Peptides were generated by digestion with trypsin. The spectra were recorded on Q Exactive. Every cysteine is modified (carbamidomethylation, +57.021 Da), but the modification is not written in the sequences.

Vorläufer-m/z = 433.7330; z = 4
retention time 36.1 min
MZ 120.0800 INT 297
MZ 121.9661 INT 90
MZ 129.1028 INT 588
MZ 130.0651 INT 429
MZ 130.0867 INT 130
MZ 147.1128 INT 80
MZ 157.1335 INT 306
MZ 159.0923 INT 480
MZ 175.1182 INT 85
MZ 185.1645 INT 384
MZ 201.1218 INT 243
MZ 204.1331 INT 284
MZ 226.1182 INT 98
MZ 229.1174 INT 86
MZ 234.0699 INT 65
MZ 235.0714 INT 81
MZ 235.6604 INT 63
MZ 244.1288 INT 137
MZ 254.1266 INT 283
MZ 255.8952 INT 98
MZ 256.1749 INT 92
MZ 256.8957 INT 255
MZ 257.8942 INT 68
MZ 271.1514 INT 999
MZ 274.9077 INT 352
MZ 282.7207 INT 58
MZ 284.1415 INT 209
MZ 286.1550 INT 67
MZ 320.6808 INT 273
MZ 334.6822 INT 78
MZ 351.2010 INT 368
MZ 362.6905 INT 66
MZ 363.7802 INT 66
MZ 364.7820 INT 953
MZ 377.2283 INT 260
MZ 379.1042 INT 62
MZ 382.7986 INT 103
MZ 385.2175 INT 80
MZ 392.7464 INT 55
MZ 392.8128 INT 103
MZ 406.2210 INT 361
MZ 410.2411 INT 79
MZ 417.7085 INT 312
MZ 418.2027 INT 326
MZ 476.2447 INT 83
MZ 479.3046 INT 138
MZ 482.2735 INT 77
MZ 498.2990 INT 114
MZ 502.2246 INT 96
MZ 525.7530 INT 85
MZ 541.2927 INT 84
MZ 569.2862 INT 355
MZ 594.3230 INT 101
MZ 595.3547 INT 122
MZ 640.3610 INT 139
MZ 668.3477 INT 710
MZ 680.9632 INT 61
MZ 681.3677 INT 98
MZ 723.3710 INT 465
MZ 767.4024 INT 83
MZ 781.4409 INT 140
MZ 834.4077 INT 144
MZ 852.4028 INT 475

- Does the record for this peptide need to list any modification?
  No reportable modification.

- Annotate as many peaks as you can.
  147.1128 (y1), 204.1331 (y2), 351.2010 (y3), 479.3046 (y4), 594.3230 (y5), 723.3710 (y6), 852.4028 (y7), 476.2447 (y8^2), 569.2862 (y9^2), 498.2990 (b4), 595.3547 (b5), 781.4409 (b6), 129.1028 (y1-H2O), 130.0867 (y1-NH3), 834.4077 (y7-H2O), 417.7085 (y7-H2O^2), 418.2027 (y7-NH3^2), 185.1645 (a2), 385.2175 (int VRE), 482.2735 (int VREP), 120.0800 (F immonium), 159.0923 (W immonium)

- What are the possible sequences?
  1. IVREPWVEEDKFGK, 0.99

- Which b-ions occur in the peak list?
  b4, b5 and b6.

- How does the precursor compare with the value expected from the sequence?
  The error is +2.1 ppm, given a calculated m/z of 433.7321.

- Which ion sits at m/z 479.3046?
  The peak at m/z 479.3046 belongs to y4, i.e. the last 4 residues (KFGK), charge 1+.